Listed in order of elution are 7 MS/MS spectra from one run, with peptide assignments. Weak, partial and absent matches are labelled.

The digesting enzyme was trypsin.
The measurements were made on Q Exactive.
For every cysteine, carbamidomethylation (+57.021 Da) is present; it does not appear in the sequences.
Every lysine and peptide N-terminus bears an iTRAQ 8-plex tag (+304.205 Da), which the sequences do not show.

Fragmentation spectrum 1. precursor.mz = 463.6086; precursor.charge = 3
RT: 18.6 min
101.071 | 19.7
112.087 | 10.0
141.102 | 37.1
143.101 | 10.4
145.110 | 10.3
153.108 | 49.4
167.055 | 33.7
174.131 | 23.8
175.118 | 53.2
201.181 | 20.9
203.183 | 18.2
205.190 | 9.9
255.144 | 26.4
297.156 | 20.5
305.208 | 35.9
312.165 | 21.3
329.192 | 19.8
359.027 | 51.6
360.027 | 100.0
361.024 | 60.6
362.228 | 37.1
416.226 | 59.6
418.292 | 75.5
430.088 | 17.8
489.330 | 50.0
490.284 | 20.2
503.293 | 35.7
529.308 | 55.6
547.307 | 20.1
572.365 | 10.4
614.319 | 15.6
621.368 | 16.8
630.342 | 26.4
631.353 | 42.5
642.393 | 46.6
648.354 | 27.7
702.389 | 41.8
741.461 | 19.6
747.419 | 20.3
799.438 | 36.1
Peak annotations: 101.071 -> imm Q, 112.087 -> imm R-NH3, 175.118 -> y1, 297.156 -> int PAQ, 418.292 -> b1, 489.330 -> b2, 503.293 -> y4, 572.365 -> b3-H2O, 614.319 -> y5-NH3, 631.353 -> y5, 702.389 -> y6, 799.438 -> y7
Possible peptides:
* LATPAQLNTR - confident
Mass error: -3.6 ppm
From protein: Chymotrypsinogen (A0A219KQ15)
Measured neutral mass: 1387.804 Da

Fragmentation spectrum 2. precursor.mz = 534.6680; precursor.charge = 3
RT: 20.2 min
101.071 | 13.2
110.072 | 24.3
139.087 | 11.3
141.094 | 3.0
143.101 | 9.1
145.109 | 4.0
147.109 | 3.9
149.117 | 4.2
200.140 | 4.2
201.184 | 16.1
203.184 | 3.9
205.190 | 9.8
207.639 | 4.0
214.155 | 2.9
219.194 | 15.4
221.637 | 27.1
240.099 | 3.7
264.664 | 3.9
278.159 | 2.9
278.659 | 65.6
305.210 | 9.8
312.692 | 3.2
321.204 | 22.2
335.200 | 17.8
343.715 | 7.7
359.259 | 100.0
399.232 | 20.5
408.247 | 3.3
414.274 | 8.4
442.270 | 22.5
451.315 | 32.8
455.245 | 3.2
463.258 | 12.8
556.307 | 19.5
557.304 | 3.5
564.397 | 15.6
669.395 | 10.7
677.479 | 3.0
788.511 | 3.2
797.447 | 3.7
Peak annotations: 101.071 -> imm Q, 110.072 -> imm H, 221.637 -> b1++, 278.659 -> b2++, 305.210 -> intact tag, 335.200 -> b3++, 399.232 -> b4++, 414.274 -> a1, 442.270 -> b1, 451.315 -> y1, 463.258 -> b5++, 556.307 -> b2, 564.397 -> y2, 669.395 -> b3, 677.479 -> y3, 788.511 -> y4-NH3, 797.447 -> b4
Possible peptides:
* HNIQQLLK - leaning
* HNIQQILK - doubtful
Measured neutral mass: 1600.982 Da

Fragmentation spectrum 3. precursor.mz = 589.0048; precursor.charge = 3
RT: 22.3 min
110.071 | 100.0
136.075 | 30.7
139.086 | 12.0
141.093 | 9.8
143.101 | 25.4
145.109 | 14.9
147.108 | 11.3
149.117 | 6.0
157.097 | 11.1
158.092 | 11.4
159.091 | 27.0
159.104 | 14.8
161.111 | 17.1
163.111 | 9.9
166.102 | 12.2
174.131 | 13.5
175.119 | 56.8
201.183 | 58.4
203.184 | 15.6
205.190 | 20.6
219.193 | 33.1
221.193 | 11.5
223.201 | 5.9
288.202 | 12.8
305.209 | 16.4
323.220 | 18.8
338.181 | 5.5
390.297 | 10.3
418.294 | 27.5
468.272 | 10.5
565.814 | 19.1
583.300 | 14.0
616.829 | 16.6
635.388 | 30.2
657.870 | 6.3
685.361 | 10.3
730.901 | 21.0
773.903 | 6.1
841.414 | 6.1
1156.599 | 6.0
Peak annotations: 136.075 -> imm Y, 158.092 -> y1-NH3, 175.119 -> y1, 305.209 -> intact tag, 338.181 -> y2, 468.272 -> b1, 565.814 -> b4++, 583.300 -> b2, 635.388 -> y5, 657.870 -> b6++
Possible peptides:
* YDKDIALYR - confident
Mass error: -6.0 ppm
From protein: High-mobility group box 1b (HMGB1b, R4IKF7)
Measured neutral mass: 1763.993 Da

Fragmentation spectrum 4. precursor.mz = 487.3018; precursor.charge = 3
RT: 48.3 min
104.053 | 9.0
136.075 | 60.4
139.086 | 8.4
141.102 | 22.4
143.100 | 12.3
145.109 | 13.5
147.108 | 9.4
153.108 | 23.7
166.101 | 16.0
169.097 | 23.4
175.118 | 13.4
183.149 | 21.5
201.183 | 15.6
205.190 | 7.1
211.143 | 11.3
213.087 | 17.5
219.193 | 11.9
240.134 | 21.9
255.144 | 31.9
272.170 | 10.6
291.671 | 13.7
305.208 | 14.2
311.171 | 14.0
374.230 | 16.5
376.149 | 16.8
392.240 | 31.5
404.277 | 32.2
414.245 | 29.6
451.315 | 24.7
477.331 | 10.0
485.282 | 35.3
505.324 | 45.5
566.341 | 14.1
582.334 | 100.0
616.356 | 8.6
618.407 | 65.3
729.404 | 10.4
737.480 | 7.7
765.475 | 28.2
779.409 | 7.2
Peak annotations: 141.102 -> int PA-CO, 169.097 -> int PA, 175.118 -> y1, 183.149 -> int IP-CO, 211.143 -> int IP, 240.134 -> int PAA, 255.144 -> y2-NH3, 272.170 -> y2, 291.671 -> y6++, 311.171 -> int PAAA, 392.240 -> b1, 414.245 -> y4, 477.331 -> a2, 485.282 -> y5, 505.324 -> b2, 582.334 -> y6, 618.407 -> b3, 737.480 -> a4, 765.475 -> b4
Possible peptides:
* SILFIPAAAPR - confident
Mass error: -2.0 ppm
From protein: Endoplasmin (Hsp90, D2KQI8)
Measured neutral mass: 1458.884 Da

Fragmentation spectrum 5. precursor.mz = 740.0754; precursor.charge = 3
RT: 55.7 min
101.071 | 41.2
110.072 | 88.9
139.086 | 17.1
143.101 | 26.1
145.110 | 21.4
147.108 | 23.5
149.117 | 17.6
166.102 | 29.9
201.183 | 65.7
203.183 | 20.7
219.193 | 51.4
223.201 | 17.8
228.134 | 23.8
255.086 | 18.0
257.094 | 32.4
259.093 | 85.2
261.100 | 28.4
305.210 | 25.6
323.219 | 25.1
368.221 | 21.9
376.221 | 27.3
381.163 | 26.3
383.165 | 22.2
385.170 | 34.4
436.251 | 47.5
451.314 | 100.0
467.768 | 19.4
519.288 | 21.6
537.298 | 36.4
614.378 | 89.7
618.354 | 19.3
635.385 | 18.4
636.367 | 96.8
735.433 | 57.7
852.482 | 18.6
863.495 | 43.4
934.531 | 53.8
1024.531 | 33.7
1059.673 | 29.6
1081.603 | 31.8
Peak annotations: 101.071 -> imm Q, 110.072 -> imm H, 228.134 -> int VQ, 305.210 -> intact tag, 376.221 -> y3++, 436.251 -> b1, 451.314 -> y1, 519.288 -> b2-H2O, 537.298 -> b2, 614.378 -> y2, 618.354 -> b3-H2O, 636.367 -> b3, 735.433 -> b4, 863.495 -> b5, 934.531 -> b6
Possible peptides:
* MTVVQAYVGDVHYK - confident
Mass error: -1.5 ppm
Measured neutral mass: 2217.204 Da

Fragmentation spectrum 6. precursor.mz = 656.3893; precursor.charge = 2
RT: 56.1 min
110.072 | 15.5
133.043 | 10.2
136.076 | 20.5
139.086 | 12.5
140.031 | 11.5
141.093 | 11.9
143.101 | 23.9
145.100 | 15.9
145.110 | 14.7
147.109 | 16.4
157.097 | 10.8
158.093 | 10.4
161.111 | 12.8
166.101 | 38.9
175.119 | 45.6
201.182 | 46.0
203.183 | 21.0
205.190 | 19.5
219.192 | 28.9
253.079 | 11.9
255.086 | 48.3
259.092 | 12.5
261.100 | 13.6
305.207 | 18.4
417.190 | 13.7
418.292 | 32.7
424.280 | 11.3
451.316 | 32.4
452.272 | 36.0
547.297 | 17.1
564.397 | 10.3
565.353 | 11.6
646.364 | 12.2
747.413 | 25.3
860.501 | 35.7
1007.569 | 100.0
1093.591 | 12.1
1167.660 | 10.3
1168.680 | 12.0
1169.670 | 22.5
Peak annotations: 133.043 -> imm C(cam), 158.093 -> y1-NH3, 175.119 -> y1, 417.190 -> y3-NH3, 424.280 -> a1, 452.272 -> b1, 547.297 -> y4, 565.353 -> b2, 646.364 -> y5, 747.413 -> y6, 860.501 -> y7
Possible peptides:
* FLTVLCVR - confident
Mass error: -3.6 ppm
From protein: Annexin (B7U3W3)
Measured neutral mass: 1310.764 Da

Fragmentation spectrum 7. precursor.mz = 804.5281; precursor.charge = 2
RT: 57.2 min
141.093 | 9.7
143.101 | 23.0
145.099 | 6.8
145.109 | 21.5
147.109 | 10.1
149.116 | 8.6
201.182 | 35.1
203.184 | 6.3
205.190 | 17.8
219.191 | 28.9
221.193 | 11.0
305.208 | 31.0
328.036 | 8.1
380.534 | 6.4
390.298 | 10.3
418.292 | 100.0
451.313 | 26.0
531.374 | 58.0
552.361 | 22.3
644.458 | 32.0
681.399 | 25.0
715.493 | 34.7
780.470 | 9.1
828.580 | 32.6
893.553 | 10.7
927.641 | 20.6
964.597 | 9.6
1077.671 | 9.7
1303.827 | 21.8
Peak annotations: 305.208 -> intact tag, 390.298 -> a1, 418.292 -> b1, 451.313 -> y1, 531.374 -> b2, 552.361 -> y2, 644.458 -> b3, 681.399 -> y3, 715.493 -> b4, 780.470 -> y4, 828.580 -> b5, 893.553 -> y5, 927.641 -> b6, 964.597 -> y6, 1077.671 -> y7
Possible peptides:
* LLLALVETK - confident
Mass error: -4.1 ppm
From protein: Annexin (A0A9E8JZ64)
Measured neutral mass: 1607.042 Da